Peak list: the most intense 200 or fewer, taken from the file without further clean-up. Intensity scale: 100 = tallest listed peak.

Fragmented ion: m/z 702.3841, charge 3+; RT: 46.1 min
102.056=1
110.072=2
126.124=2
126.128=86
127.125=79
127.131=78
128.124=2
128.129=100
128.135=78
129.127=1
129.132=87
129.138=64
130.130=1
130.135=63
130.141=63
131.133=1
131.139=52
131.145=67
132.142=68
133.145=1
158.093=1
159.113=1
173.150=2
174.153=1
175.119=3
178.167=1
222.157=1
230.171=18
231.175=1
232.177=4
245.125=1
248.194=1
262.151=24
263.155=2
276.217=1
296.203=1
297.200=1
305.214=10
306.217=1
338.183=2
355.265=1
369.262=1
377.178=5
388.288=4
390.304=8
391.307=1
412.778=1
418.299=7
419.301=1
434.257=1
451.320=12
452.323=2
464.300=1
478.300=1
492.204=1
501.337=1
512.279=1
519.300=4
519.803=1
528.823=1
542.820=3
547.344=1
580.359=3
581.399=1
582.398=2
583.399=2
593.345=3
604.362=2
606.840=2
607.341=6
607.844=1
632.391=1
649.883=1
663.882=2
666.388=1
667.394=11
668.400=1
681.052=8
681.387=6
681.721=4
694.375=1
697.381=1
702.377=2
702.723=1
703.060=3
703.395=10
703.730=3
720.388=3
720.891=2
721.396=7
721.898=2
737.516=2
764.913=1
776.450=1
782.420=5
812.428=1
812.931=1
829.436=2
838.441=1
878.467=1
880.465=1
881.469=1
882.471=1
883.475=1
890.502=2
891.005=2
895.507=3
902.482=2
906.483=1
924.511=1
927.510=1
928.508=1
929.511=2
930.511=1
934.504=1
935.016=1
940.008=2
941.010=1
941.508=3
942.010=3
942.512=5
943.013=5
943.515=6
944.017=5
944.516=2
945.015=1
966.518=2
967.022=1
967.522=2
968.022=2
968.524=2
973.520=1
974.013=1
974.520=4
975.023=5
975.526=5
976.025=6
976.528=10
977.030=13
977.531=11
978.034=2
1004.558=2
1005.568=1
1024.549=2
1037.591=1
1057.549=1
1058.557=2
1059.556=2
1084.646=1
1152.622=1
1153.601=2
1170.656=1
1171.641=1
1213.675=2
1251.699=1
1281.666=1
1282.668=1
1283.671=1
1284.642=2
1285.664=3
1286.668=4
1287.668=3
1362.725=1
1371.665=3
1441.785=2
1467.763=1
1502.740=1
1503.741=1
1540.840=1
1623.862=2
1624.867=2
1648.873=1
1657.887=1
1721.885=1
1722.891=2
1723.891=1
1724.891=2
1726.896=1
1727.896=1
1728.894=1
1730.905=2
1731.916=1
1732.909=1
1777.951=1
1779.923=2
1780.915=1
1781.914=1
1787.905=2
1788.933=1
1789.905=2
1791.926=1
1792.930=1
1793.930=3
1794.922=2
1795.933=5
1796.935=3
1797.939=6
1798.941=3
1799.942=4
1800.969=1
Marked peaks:
175.119 → y1 +R
262.151 → y2 +S
377.178 → y3 +D
492.204 → y4 +D
924.511 → y5 +K[+304.2071]
1037.591 → y6 +I
519.300 → y6²⁺
1152.622 → y7 +D
1251.699 → y8 +V
720.388 → y10²⁺ +ST
418.299 → b1 +[+304.2071]-I
666.388 → b3 +M[+15.9949]T
158.093 → y1-NH3
245.125 → y2-NH3
1623.862 → y12-CH4SO
501.337 → b2-CH4SO
1004.558 → b7-CH4SO
390.304 → a1
681.052 → precursor-CH4SO³⁺
776.450 → int(DIK[+304.2071]D)
305.214 → whole tag
126.124 → reporter ion
126.128 → reporter ion
127.125 → reporter ion
127.131 → reporter ion
128.124 → reporter ion
128.129 → reporter ion
128.135 → reporter ion
129.127 → reporter ion
129.132 → reporter ion
129.138 → reporter ion
130.130 → reporter ion
130.135 → reporter ion
130.141 → reporter ion
131.133 → reporter ion
131.139 → reporter ion
131.145 → reporter ion
132.142 → reporter ion
133.145 → reporter ion
263.155 → y2 isotope
306.217 → whole tag isotope
391.307 → a1 isotope
419.301 → b1 isotope
519.803 → y6²⁺ isotope
681.387 → precursor-CH4SO³⁺ isotope
681.721 → precursor-CH4SO³⁺ 2nd isotope
720.891 → y10²⁺ isotope
1005.568 → b7-CH4SO isotope
1624.867 → y12-CH4SO isotope
Matches:
#1 [+304.2071]-IM[+15.9949]TSTVDIK[+304.2071]DDSR - confident
Mods: a TMTpro tag on the N-terminus, oxidation on M2 and a TMTpro tag on K9
Elemental formula: C76[13C]14H155N19[15N]4O31S
Error: -1.3 ppm
Intensity explained: 73%
Bond coverage: 10 of 12
Protein match: Alba DNA/RNA-binding protein (IRP5, Q9LP53)
Position in protein: 79-91
Precursor neutral mass: 2104.130 Da
Stretches of unproven order: M2-T3, S4-T5

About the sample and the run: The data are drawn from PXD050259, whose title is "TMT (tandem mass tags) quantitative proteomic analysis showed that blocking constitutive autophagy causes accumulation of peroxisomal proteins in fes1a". Organism(s): Arabidopsis thaliana. Conditions of this sample: material: seedlings; medium: MS solid medium. Cleaved with trypsin. Fragmentation was carried out by HCD, with Q Exactive HF as the instrument.